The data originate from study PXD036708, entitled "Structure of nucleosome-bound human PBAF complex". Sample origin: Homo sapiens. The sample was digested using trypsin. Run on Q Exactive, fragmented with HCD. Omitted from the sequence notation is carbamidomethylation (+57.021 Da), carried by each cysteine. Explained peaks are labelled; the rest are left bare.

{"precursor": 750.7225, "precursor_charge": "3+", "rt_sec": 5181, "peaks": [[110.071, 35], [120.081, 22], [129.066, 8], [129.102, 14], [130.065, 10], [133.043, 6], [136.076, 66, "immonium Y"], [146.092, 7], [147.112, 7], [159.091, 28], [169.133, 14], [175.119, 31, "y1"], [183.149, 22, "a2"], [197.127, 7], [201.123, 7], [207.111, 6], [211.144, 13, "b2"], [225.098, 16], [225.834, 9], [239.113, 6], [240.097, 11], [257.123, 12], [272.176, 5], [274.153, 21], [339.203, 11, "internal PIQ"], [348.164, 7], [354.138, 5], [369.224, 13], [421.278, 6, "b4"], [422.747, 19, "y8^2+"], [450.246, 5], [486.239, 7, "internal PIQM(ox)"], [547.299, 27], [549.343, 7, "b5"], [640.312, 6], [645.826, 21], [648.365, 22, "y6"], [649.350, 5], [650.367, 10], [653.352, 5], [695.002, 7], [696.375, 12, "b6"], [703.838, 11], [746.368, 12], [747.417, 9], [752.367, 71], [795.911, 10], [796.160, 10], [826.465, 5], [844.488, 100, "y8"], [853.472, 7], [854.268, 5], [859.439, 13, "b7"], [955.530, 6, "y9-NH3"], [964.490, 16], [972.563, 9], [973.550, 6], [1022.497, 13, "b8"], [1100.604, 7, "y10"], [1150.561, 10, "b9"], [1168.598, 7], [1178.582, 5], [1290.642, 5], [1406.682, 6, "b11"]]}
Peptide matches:
1. PLPIQM(ox)YYQQQPVSTSVVR	almost certain, 99%
Formula: C101H160N26O30S
Theoretical neutral mass: 2249.1514 Da
Precursor mass error: -2.6 ppm
Explained intensity: 40%
Bonds covered: 10 of 18
Protein: AT-rich interactive domain-containing protein 2 (ARID2, Q68CP9)
Position in protein: 605-623
Precursor neutral mass: 2249.146 Da
Stretches of unproven order: P1-L2, P3-I4, P12-V13, S14-V18